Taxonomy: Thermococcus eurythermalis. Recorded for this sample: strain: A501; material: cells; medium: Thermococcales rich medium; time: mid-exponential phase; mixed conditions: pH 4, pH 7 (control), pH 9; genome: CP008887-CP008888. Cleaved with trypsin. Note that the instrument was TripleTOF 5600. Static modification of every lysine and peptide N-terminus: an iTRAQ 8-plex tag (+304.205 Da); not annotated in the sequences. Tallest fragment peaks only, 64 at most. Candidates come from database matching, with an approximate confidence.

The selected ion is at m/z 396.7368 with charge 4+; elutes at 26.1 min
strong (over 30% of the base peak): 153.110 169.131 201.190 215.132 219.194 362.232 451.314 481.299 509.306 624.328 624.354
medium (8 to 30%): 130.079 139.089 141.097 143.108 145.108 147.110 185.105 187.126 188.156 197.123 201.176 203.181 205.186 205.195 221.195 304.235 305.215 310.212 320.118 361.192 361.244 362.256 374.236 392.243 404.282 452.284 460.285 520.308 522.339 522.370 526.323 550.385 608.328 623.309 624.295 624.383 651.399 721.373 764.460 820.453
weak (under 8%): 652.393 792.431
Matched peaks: 451.314 -> y1, 522.370 -> y2, 651.399 -> y3, 764.460 -> y4, 362.232 -> b1, 509.306 -> b2, 624.328 -> b3, 721.373 -> b4, 820.453 -> b5, 374.236 -> y4-NH3²⁺, 481.299 -> a2, 392.243 -> precursor-H2O⁴⁺, 310.212 -> int(PVL), 305.215 -> whole tag, 652.393 -> y3+i
Interpretation: GFDPVLEAK 99%
Modifications: only the fixed ones | From protein: Peptidase M20 (TEU_06855, A0A097QUD4) | Position in protein: 2-10 | Measured neutral mass: 1582.918 Da